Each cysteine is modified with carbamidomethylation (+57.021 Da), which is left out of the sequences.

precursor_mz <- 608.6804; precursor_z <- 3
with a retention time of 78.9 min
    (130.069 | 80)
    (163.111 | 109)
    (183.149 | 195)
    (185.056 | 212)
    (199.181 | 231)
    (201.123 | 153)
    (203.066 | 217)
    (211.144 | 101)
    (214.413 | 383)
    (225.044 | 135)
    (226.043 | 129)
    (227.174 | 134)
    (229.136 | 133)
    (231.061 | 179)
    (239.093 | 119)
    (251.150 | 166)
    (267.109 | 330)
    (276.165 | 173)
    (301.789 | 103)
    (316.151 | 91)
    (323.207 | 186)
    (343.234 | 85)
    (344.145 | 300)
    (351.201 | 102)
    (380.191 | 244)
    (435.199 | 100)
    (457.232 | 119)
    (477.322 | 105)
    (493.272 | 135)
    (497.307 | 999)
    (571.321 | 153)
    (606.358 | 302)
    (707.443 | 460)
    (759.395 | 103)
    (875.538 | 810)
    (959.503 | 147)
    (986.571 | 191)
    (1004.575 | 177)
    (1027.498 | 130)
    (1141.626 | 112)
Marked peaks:
y3 343.234
y5 497.307
y7 707.443
y9 875.538
y10 1004.575
y11 1141.626
y11++ 571.321
b2 231.061
b3 344.145
b4 457.232
y10-H2O 986.571
a2 203.066
a3 316.151
int(PL-CO) 183.149
int(IL-CO) 199.181
int(PL) 211.144
int(IL) 227.174
int(IH) 251.150
int(HE) 267.109
int(PGPV) 351.201
int(IHE) 380.191
int(HEPA) 435.199
Likeliest peptide: DDILIIHEPAPLPGPVK - 99%
Modifications: none; Theoretical neutral mass: 1823.0193 Da; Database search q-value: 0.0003; Precursor neutral mass: 1823.019 Da

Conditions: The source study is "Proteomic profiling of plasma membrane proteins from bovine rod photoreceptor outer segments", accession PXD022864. Species in the dataset: Bos taurus and Mus musculus. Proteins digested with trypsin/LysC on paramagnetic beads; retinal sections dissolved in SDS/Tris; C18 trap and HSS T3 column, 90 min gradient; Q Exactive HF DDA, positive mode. Conditions of this sample: material: retina serial section; section number: 2. Digested with trypsin. MS instrument: Q Exactive HF | fragmentation: HCD.